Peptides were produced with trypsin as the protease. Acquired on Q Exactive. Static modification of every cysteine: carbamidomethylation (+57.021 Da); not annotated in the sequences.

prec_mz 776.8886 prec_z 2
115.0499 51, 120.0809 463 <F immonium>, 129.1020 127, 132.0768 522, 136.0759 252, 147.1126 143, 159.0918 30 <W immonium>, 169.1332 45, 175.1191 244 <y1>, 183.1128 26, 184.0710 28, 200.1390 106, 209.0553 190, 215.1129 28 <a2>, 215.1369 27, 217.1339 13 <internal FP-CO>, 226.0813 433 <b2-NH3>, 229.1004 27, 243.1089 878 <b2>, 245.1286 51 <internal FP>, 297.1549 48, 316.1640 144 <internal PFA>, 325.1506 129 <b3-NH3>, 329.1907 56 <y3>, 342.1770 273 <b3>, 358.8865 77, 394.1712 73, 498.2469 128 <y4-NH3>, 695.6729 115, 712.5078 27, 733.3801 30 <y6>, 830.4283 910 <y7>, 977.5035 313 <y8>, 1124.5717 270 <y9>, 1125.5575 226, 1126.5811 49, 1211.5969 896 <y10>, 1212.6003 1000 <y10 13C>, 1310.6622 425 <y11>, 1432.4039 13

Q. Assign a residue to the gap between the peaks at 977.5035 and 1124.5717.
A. A gap of 147.0682 fits phenylalanine (F), residue mass 147.0684.

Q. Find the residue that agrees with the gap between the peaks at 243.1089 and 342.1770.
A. gap=99.0681; residue=valine (V); residue mass=99.0684

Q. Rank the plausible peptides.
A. NQVSFFPFAWGPR
Chance of being right: 99%

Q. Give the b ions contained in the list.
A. b2 and b3.